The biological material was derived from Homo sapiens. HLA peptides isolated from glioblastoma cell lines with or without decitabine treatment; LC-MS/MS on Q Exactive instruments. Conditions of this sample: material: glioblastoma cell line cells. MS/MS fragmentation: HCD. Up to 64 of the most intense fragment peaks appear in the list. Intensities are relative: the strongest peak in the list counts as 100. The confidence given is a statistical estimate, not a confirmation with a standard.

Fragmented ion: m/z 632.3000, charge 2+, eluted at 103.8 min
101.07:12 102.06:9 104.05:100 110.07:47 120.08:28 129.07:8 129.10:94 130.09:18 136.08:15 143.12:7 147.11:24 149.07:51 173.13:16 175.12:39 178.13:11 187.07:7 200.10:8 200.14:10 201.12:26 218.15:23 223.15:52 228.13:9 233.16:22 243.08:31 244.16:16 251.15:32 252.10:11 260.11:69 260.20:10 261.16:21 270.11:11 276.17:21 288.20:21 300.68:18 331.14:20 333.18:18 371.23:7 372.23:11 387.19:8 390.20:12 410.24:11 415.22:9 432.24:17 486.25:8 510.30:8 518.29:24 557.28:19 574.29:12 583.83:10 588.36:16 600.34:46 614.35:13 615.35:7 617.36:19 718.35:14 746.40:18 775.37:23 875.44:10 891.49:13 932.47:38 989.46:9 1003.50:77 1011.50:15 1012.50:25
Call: MQAGEEVTELR via the M+1 peak
ID confidence: fairly high
Cleavages seen: 8 of 10
Source protein: RNA-binding protein 26 (RBM26, Q5T8P6)
Organism: Homo sapiens
Fragment ions: 101.07 immonium Q, 102.06 immonium E, 104.05 immonium M, 175.12 y1, 243.08 b2-NH3, 260.11 b2, 288.20 y2, 331.14 b3, 518.29 y4, 557.28 y10-H2O 2+, 617.36 y5, 746.40 y6, 875.44 y7, 932.47 y8, 1003.50 y9